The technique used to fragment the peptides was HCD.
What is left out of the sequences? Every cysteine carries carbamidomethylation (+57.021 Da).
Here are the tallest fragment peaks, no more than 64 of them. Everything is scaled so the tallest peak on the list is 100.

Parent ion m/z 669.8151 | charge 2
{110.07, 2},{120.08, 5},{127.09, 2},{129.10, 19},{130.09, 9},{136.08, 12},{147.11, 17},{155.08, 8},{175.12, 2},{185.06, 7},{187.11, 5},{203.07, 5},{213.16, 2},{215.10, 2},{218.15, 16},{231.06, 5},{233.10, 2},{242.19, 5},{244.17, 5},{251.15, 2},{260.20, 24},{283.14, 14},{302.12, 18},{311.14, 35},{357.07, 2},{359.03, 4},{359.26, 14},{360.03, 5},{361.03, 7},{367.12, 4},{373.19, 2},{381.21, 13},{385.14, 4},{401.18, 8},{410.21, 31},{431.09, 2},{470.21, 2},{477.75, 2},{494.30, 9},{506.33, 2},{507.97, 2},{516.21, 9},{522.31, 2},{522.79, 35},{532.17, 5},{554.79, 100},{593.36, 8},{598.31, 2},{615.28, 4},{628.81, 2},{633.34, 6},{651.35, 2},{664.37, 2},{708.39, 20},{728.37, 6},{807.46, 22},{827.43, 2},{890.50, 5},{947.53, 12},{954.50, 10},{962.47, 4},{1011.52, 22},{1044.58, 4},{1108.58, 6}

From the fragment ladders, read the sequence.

Precursor neutral mass is 1337.616 Da (m/z 669.8151, charge state 2+).

Stepping through the y ions from the C-terminus, beginning from water plus a proton (19.018):
y1 147.11: +128.09 = K
y2 218.15: +71.04 = A
y3 381.21: +163.06 = Y
y4 494.30: +113.09 = L/I
y5 593.36: +99.06 = V
y6 708.39: +115.03 = D
y7 807.46: +99.07 = V
y8 954.50: +147.04 = M(+15.99)
y9 1011.52: +57.02 = G
y10 1108.58: +97.06 = P
Difference between MH+ and the last y ion: 230.04 = perhaps D + D

b ions read from the N-terminal end; the starting point is a proton (1.007):
b2 231.06: +230.05 = perhaps D + D
b4 385.14: +154.08 = possibly G + P
b5 532.17: +147.03 = M(+15.99)

These steps get as far as <230.05>PGM[Oxidation]VDVLYAK, leaving the gaps open. Leu and Ile weigh the same, so both are written L.

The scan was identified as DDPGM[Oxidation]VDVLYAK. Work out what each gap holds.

DD accounts for the 230.05 gap (calc. 230.054).
Its calculated mass is 1337.617 Da, and the precursor gives 1337.616.

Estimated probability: 0.99
Fragment assignments: 127.09 = int. PG-CO; 129.10 = y1-H2O; 130.09 = y1-NH3; 136.08 = Imm-Y; 147.11 = y1; 155.08 = int. PG; 187.11 = int. VD-CO; 203.07 = a2; 213.16 = int. VL; 215.10 = int. VD; 218.15 = y2; 231.06 = b2; 302.12 = int. PGM[Oxidation]; 367.12 = b4-H2O; 381.21 = y3; 385.14 = b4; 401.18 = int. PGM[Oxidation]V; 477.75 = y8++; 494.30 = y4; 516.21 = int. PGM[Oxidation]VD; 522.79 = y10-CH4SO++; 532.17 = b5; 554.79 = y10++; 593.36 = y5; 615.28 = int. PGM[Oxidation]VDV; 708.39 = y6; 807.46 = y7; 890.50 = y8-CH4SO; 954.50 = y8; 1011.52 = y9; 1044.58 = y10-CH4SO; 1108.58 = y10